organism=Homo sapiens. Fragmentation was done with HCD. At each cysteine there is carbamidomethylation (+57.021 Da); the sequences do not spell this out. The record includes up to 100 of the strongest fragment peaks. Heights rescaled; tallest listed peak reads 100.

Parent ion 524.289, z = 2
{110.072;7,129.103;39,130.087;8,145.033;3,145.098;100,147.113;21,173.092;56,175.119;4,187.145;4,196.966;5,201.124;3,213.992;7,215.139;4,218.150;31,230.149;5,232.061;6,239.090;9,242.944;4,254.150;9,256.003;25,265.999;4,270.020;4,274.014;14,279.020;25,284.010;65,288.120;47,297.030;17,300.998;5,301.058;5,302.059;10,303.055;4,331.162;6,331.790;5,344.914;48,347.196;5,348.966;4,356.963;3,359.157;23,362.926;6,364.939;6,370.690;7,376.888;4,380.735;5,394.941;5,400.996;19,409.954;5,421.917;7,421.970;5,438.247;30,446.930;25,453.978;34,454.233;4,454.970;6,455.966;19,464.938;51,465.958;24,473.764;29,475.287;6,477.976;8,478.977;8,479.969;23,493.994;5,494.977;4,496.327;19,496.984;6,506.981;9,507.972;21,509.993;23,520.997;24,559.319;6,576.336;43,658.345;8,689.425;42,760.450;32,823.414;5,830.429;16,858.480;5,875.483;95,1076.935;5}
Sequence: TADAITKEAK [very high]
PTMs: none; Chemical formula: C44H78N12O17; Share of listed intensity explained: 48%; Bond coverage: 9 of 9; Species: Homo sapiens; Observed mass: 1046.563 Da; Order not shown by the fragments: none
Fragment matches: 145.098 is a2, 875.483 is y8, 173.092 is b2, 288.120 is b3, 576.336 is y5, 689.425 is y6, 129.103 is y1-H2O, 760.450 is y7, 218.150 is y2, 438.247 is y8 2+, 473.764 is y9 2+, 359.157 is b4, 147.113 is y1, 830.429 is b8, 130.087 is y1-NH3, 475.287 is y4, 331.162 is a4, 230.149 is internal-TK, 380.735 is y7 2+, 347.196 is y3, 454.233 is b5-H2O, 187.145 is internal-IT-CO, 215.139 is internal-IT, 201.124 is y2-NH3